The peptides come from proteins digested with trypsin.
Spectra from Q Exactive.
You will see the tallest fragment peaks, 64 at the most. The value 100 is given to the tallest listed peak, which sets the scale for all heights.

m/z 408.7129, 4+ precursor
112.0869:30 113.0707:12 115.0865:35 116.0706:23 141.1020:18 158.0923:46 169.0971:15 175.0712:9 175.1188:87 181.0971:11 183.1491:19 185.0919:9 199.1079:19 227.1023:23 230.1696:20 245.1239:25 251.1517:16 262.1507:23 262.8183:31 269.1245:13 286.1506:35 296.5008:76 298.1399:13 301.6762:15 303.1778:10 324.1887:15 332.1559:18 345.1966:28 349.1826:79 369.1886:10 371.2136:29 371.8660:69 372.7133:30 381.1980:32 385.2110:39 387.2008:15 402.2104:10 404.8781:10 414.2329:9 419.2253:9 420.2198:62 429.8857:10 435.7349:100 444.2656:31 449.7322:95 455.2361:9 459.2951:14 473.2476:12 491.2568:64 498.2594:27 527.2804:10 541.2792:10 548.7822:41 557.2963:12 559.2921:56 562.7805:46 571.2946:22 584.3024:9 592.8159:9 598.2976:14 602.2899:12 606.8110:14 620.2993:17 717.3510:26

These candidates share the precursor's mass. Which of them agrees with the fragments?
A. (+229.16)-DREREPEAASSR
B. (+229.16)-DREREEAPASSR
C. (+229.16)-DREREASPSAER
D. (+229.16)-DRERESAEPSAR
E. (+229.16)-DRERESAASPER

Answer: A ((+229.16)-DREREPEAASSR).

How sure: 0.99
What each peak is: 112.0869: immonium R-NH3, 158.0923: y1-NH3, 175.0712: internal SS, 175.1188: y1, 199.1079: internal EP-CO, 227.1023: internal EP, 230.1696: whole tag, 245.1239: y2-NH3, 251.1517: b2 2+, 262.1507: y2, 262.8183: b4 3+, 286.1506: internal RE, 298.1399: internal PEA, 332.1559: y3-NH3, 345.1966: b1, 349.1826: y3, 381.1980: b7 3+, 385.2110: b4-NH3 2+, 402.2104: y4-H2O, 404.8781: b8 3+, 420.2198: y4, 429.8857: y11 3+, 449.7322: b5-NH3 2+, 473.2476: y5-H2O, 491.2568: y5, 498.2594: b6-NH3 2+, 562.7805: b7-NH3 2+, 571.2946: b7 2+, 598.2976: b8-NH3 2+, 602.2899: y6-H2O, 606.8110: b8 2+, 620.2993: y6, 717.3510: y7